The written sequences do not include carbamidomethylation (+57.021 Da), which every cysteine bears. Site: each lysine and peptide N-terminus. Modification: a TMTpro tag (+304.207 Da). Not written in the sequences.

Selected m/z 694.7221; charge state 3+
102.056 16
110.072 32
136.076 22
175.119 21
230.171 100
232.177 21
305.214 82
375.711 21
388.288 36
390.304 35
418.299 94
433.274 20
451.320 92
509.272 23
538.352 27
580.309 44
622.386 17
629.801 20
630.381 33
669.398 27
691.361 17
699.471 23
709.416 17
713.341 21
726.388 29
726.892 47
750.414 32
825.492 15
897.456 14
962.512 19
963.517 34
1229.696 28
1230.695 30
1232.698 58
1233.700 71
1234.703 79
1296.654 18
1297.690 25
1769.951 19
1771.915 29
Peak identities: 451.320 [y1 +K], 538.352 [y2 +S], 669.398 [y3 +M], 825.492 [y5 +GV], 726.892 [y11++], 418.299 [b1 +L], 630.381 [b3 +PD], 1297.690 [b10-NH3], 390.304 [a1], 102.056 [imm E], 305.214 [tag ion]
Candidate peptides: {"LPDDRGEAVGVMSK": "90%"}
PTMs: only the fixed ones | Monoisotopic mass: 2081.1436 Da | Matched intensity: 35% | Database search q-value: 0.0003 | Precursor neutral mass: 2081.144 Da | Stretches of unproven order: P2-D3, D4-V9, G10-V11

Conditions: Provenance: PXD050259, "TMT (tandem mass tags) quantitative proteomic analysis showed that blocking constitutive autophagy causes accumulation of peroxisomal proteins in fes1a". Organism: Arabidopsis thaliana. Sample details: material: seedlings; medium: MS solid medium. The digest was prepared with trypsin. Setup: Q Exactive HF, HCD.